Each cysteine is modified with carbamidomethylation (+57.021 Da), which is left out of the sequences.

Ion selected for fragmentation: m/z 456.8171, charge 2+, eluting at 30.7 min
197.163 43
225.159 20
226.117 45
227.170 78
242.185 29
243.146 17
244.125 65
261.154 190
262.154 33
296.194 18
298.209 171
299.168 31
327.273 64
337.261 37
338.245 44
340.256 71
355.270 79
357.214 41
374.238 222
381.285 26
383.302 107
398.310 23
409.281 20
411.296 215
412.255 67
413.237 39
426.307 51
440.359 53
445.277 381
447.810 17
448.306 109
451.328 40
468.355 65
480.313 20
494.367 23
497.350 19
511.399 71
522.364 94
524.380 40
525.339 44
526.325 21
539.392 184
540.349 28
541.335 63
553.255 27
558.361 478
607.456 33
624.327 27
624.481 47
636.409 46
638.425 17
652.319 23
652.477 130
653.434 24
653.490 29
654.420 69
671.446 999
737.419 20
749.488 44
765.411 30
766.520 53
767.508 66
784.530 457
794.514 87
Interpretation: KIILAINK (confidence 0.99)
Mods: none; Elemental formula: C43H81N11O10; Share of listed intensity explained: 76%; Cleavages seen: 7 of 7; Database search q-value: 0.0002; Organism: Candidatus Lokiarchaeum
Peak identities:
261.154,y2
374.238,y3
445.277,y4
558.361,y5
671.446,y6
784.530,y7
242.185,b2
355.270,b3
468.355,b4
539.392,b5
652.477,b6
766.520,b7
243.146,y2-H2O
357.214,y3-NH3
541.335,y5-NH3
654.420,y6-NH3
767.508,y7-NH3
225.159,b2-NH3
337.261,b3-H2O
338.245,b3-NH3
451.328,b4-NH3
522.364,b5-NH3
749.488,b7-NH3
327.273,a3
440.359,a4
511.399,a5
624.481,a6
447.810,precursor-H2O^2+
448.306,precursor-NH3^2+
411.296,internal IILA
412.255,internal LAIN

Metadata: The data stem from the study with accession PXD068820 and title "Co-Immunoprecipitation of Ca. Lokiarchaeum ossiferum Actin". The sample under study is from Candidatus Lokiarchaeum ossiferum. Conditions of this sample: material: formaldehyde-crosslinked cell lysate; treatment: anti-Lokiactin antibody pull-down; extract: immunoprecipitation, on-bead digest. Protease: trypsin. The mass spectrometer was timsTOF HT.